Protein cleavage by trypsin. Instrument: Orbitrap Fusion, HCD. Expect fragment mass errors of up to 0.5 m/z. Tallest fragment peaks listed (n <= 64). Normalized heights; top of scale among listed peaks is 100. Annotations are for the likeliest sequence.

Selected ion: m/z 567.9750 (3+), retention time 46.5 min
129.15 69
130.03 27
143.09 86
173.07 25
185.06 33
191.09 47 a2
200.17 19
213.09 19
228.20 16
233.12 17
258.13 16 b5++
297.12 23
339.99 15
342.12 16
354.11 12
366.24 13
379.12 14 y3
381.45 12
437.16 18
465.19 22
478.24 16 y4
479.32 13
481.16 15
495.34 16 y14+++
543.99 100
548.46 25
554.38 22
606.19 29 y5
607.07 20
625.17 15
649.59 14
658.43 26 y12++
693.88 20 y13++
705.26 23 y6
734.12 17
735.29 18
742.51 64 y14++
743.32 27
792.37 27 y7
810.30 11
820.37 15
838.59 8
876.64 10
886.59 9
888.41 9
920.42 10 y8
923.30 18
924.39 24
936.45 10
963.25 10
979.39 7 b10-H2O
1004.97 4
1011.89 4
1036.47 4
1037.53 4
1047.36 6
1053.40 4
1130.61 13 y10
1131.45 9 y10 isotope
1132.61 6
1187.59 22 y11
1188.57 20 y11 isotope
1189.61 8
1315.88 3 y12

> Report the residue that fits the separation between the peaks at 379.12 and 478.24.
For a gap of 99.12, the match is valine (V), with residue mass 99.07.

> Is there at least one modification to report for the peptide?
No reportable modification.

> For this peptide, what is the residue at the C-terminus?
Arginine (R).

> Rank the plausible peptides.
SMPAKGPLQSVQVFGR 0.99

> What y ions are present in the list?
y3, y4, y5, y6, y7, y8, y10, y11, y12, y13 and y14.

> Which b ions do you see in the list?
b5.

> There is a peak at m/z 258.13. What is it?
m/z 258.13 corresponds to b5++, i.e. the first 5 residues (SMPAK), charge 2+.